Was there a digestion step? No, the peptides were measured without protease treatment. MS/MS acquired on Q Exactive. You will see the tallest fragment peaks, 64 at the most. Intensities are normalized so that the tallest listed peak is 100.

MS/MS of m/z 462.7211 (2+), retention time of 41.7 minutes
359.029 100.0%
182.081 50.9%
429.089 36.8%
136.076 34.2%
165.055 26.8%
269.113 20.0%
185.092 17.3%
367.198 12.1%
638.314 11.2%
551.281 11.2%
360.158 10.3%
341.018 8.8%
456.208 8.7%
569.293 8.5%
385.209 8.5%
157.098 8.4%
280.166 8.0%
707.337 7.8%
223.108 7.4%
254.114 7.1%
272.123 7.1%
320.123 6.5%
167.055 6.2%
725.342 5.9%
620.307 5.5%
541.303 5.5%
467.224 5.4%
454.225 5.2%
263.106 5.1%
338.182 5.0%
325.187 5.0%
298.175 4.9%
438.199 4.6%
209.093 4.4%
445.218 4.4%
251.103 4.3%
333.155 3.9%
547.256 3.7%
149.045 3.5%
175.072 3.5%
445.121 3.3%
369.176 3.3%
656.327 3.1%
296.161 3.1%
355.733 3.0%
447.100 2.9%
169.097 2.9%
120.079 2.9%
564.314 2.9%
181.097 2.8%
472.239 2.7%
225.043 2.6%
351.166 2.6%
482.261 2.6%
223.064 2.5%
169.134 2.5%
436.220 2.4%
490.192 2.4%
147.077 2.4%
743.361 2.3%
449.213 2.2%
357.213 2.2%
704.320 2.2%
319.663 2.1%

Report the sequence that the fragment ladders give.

Precursor: m/z 462.7211; charge: 2+; neutral mass: 923.428 Da.

b ladder, starting at 1.007 for a proton, read from the N-terminus:
b2 185.092: +184.085 = maybe P + S; order not shown
b3 272.123: +87.031 = S
b4 369.176: +97.053 = P
b5 456.208: +87.032 = S
b6 569.293: +113.085 = L/I
b7 656.327: +87.034 = S
b8 743.361: +87.034 = S
Subtracting water and the last b ion from MH+: 163.06 = Y

Result: [184.085]SPSLSSY, incomplete where a mass is shown. L is written for L/I.

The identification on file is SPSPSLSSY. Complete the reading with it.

184.085: SP, 184.085 by calculation
Total: 923.424 Da calculated, 923.428 Da from the precursor.

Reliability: 0.99
Labelled peaks: {"y1": 182.081, "y2": 269.113, "b2": 185.092, "b3": 272.123, "b4": 369.176, "b5": 456.208, "b6": 569.293, "b7": 656.327, "b8": 743.361, "y2-H2O": 251.103, "b3-H2O": 254.114, "b4-H2O": 351.166, "b5-H2O": 438.199, "b6-H2O": 551.281, "b7-H2O": 638.314, "b8-H2O": 725.342, "a2": 157.098, "internal-PSL-H2O": 280.166, "internal-PSL": 298.175, "internal-SPSL": 385.209, "internal-PSLSS": 472.239, "internal-PSPSL": 482.261, "imm Y": 136.076}